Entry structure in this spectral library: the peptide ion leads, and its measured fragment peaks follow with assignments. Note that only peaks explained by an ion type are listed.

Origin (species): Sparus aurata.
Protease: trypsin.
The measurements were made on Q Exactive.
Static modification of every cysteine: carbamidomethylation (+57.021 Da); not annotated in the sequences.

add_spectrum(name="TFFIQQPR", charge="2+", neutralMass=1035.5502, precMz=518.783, productMz=[74.060, 84.045, 86.097, 101.071, 120.080, 175.118, 221.127, 249.122, 255.144, 272.170, 396.190, 400.228, 528.286, 641.369, 788.436], abundance=[71, 65, 730, 133, 453, 73, 999, 321, 69, 88, 50, 68, 260, 241, 470], ann=["a1", "Q-NH3 immonium", "L/I immonium", "Q immonium", "F immonium", "y1", "a2", "b2", "y2-NH3", "y2", "b3", "y3", "y4", "y5", "y6"])
P(correct): 0.99